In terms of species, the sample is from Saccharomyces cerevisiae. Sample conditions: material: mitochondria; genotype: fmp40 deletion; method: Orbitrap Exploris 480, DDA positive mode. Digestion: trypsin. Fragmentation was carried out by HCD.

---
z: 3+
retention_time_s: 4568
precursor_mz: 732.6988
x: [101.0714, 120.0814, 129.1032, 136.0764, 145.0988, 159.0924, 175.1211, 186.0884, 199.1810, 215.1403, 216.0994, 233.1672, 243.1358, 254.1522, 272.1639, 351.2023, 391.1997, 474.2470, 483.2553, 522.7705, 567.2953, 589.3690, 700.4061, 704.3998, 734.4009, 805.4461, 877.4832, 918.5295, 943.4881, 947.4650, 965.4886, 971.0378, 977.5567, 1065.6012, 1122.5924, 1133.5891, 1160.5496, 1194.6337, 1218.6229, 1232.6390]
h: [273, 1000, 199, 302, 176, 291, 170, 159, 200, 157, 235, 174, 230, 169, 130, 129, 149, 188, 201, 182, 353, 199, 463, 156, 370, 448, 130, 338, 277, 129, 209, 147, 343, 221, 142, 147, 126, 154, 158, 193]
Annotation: 175.12 y(1) | 391.20 y(3) | 700.41 y(6) | 943.49 y(8) | 1218.62 y(10) | 186.09 b(2) | 101.07 Imm-Q | 120.08 Imm-F
Matches:
* ANFQFQEIFQNEPIVSER: 90%
Elemental formula: C99H146N26O31; Precursor mass error: +4.5 ppm